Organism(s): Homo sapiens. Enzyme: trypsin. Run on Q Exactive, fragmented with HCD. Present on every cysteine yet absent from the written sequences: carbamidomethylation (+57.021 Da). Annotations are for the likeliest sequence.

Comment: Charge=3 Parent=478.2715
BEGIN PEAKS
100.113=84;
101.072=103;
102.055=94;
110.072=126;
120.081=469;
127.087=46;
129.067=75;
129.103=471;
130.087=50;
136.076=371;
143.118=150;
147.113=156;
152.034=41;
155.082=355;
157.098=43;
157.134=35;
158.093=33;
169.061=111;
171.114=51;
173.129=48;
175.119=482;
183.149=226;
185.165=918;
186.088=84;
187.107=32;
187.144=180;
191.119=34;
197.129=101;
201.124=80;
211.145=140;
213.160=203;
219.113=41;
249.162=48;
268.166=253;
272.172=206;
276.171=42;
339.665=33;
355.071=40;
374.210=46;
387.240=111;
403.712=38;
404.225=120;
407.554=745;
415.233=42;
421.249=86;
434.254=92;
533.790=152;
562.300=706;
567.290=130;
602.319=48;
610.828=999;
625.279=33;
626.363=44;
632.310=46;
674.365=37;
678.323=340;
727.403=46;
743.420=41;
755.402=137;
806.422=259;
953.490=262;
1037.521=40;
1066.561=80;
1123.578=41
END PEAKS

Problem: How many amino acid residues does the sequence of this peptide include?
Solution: 12 residues.

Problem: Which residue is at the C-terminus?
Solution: Arginine (R)

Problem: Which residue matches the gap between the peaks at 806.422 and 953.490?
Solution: Measured gap 147.068 versus residue mass 147.068: a match to phenylalanine (F).

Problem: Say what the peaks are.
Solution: 610.828 -> y(10)^2, 185.165 -> a(2), 407.554 -> y(10)^3, 562.300 -> y(9)^2, 175.119 -> y(1), 120.081 -> F immonium, 155.082 -> int(PG), 678.323 -> y(5), 953.490 -> y(7), 806.422 -> y(6), 268.166 -> int(PGL), 213.160 -> b(2), 533.790 -> y(8)^2, 143.118 -> int(GL-CO), 197.129 -> int(VP), 102.055 -> E immonium, 434.254 -> y(3), 1066.561 -> y(8), 171.114 -> int(GL), 602.319 -> y(10)-NH3^2, 127.087 -> int(PG-CO), 276.171 -> int(FK), 415.233 -> int(PGLF), 1123.578 -> y(9), 403.712 -> y(6)^2, 339.665 -> y(5)^2, 158.093 -> y(1)-NH3

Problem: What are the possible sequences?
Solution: LVPGLFKDEMKR - 99%